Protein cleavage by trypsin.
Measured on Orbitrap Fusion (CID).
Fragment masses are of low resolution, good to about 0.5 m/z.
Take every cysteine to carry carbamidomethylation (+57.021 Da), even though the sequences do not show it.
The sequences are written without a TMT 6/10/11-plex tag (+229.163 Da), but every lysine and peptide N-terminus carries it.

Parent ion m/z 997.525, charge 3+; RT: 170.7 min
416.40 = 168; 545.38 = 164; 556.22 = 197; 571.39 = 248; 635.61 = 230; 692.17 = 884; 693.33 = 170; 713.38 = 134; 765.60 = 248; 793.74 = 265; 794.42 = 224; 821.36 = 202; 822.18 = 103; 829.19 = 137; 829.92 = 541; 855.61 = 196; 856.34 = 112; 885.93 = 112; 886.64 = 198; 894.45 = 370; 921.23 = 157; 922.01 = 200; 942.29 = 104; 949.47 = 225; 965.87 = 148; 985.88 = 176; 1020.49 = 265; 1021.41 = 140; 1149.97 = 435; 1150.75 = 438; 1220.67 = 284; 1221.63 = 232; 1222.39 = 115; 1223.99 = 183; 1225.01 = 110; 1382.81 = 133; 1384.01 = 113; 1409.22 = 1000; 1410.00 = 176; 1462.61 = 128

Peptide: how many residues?
Residue count: 25.

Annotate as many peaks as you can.
y3 at 416.40 | y4 at 545.38 | y5 at 692.17 | y6 at 821.36 | y7 at 949.47 | y8 at 1020.49 | y10 at 1220.67 | b3 at 556.22 | b6 at 855.61 | b11 at 1382.81 | b12++ at 765.60 | b13++ at 793.74 | b14++ at 829.92 | b15++ at 885.93 | b16++ at 922.01 | b17++ at 985.88 | b20++ at 1149.97 | b21++ at 1223.99 | b24++ at 1409.22 | y5 iso1 at 693.33 | y6 iso1 at 822.18 | y8 iso1 at 1021.41 | y10 iso1 at 1221.63

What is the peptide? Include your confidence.
  VLNPAMSQAQIFGALAEAQEFEQLR - 99%

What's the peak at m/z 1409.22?
The ion b24++ gives the peak at m/z 1409.22; it corresponds to the first 24 residues (VLNPAMSQAQIFGALAEAQEFEQL), charge 2+.

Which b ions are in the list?
b3, b6, b11, b12, b13, b14, b15, b16, b17, b20, b21 and b24.

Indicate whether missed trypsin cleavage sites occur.
Count: 0.